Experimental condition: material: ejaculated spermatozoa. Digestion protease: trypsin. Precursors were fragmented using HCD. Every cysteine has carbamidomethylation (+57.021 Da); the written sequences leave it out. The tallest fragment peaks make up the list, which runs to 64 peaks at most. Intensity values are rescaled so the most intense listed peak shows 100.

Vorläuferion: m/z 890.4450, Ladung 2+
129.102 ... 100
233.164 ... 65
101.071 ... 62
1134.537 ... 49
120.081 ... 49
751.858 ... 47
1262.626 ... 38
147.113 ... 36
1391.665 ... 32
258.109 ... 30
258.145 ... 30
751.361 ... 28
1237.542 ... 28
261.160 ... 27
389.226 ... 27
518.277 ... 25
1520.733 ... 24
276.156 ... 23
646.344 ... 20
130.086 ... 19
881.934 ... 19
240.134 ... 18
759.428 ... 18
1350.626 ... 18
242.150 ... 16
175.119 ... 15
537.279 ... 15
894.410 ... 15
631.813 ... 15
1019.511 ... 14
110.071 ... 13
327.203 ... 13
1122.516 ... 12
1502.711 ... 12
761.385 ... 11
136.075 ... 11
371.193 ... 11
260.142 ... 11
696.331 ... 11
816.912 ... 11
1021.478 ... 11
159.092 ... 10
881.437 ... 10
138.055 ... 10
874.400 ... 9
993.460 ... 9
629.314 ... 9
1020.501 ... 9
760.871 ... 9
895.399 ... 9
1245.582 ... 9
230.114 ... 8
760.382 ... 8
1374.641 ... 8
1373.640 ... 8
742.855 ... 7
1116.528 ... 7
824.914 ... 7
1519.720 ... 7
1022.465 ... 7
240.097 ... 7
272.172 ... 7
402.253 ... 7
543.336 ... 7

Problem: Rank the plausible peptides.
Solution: FLQEKDEMLQELEK
Estimated confidence: firm

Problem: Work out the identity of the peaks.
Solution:
- y1, 147.113
- y2, 276.156
- y4, 518.277
- y6, 759.428
- y8, 1019.511
- y12, 1519.720
- y12^2+, 760.382
- y13^2+, 816.912
- b2, 261.160
- b5, 646.344
- b6, 761.385
- b8, 1021.478
- b9, 1134.537
- b10, 1262.626
- b10^2+, 631.813
- b11, 1391.665
- b11^2+, 696.331
- y1-H2O, 129.102
- y1-NH3, 130.086
- y2-H2O, 258.145
- y5-NH3, 629.314
- y12-NH3, 1502.711
- y12-H2O^2+, 751.361
- y12-NH3^2+, 751.858
- b9-H2O, 1116.528
- b10-NH3, 1245.582
- b11-H2O, 1373.640
- b11-NH3, 1374.641
- a2, 233.164
- parent-H2O^2+, 881.437
- parent-NH3^2+, 881.934
- int QE-CO, 230.114
- int QE-H2O, 240.097
- int LQ, 242.150
- int QE, 258.109
- int LQE, 371.193
- imm. Q, 101.071
- imm. F, 120.081

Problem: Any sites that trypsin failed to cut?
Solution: No cut occurred after K5, so the count is 1.

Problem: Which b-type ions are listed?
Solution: b2, b5, b6, b8, b9, b10 and b11.

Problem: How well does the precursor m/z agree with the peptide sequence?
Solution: The m/z should be 890.4453 in theory, so the error is -0.3 ppm.

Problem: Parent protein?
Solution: Polyamine-modulated factor 1-binding protein 1 (PMFBP1, Q8TBY8), residues 402 to 415.